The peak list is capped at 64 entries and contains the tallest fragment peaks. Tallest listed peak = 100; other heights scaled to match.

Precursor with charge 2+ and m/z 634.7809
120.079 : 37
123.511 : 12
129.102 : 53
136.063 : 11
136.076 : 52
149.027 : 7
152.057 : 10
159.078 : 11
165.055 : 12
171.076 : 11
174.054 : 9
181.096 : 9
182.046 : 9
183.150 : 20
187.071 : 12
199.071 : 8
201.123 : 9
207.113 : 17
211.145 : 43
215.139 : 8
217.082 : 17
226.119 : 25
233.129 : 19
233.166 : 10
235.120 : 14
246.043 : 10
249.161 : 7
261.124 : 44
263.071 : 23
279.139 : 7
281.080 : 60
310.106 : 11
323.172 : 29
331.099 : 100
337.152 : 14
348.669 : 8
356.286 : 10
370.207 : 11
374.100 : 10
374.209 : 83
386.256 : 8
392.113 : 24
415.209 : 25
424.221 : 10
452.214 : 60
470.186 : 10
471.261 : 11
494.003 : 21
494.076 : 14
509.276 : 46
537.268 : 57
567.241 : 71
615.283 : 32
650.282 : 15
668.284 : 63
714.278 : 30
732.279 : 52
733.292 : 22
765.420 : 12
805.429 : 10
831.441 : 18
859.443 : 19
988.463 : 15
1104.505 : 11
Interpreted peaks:
281.080  y2 +DM[+15.9949]
732.279  y6
261.124  b2 +YP
374.209  b3 +L
537.268  b4 +Y
859.443  b7 +PPQ
988.463  b8 +E
217.082  y2-CH4SO
263.071  y2-H2O
392.113  y3-H2O
668.284  y6-CH4SO
714.278  y6-H2O
233.129  a2
509.276  a4
831.441  a7
323.172  int(PPQ)
452.214  int(PPQE)
470.186  int(PQED)
471.261  int(PLYP)
567.241  int(PPQED)
136.076  imm(Y)
Best hit: YPLYPPQEDM[+15.9949]
ID confidence: confident
Formula: C58H81N11O19S
Calculated mass: 1267.5431 Da
Error: +3.3 ppm
Explained intensity: 52%
Bond coverage: 5 of 9
From protein: DNA polymerase alpha subunit B (POLA2, Q14181)
Position in protein: 509-518
Order taken from the database: Y1-P2, P5-Q7, D9-M10

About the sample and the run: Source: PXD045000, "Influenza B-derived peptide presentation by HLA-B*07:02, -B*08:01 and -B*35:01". Taxonomy: Homo sapiens. Experimental condition: strain: C1R.B*35:01; material: B-lymphoblastoid cells; genotype: transfected with HLA-B*35:01; treatment: uninfected; extract: HLA class I peptides immunopurified with W6/32 antibody; fraction: pool 8. Data were acquired on peptides that had not been treated with a protease. Acquisition was done on Q Exactive.